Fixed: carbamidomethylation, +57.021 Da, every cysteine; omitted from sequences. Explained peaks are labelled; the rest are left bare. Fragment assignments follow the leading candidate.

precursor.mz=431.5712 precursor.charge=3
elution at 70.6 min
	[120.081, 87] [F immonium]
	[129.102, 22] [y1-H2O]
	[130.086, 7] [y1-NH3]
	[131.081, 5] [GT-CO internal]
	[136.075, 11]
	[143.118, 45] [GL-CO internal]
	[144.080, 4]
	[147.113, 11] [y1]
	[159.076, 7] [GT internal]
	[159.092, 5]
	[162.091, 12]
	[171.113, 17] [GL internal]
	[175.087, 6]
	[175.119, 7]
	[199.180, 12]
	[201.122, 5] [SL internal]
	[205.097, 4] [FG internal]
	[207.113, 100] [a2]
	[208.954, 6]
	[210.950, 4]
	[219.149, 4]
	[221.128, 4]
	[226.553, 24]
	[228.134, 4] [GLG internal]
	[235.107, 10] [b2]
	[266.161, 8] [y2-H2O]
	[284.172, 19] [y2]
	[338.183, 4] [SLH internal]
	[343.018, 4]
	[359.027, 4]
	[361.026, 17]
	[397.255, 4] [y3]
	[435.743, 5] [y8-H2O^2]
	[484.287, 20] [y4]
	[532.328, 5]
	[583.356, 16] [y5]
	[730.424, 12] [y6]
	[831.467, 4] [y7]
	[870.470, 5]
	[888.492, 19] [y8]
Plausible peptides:
#1 SFGLGTFVSLHK (0.99)
Modified residues: none | Calculated monoisotopic mass: 1291.6925 Da | Precursor mass error: -0.5 ppm | Matched intensity: 76% | Cleavages seen: 9 of 11 | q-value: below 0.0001 | Protein: Anti-sigma factor antagonist (Ferpe_0995, H9UC61) | Taxon: Fervidobacterium pennivorans | Neutral mass: 1291.692 Da

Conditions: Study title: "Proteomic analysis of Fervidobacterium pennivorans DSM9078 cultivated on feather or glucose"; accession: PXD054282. The sample is from Fervidobacterium pennivorans DSM 9078. Conditions of this sample: strain: DSM 9078; genome: CP003260. The digest was prepared with trypsin. Measured on Orbitrap Exploris 480.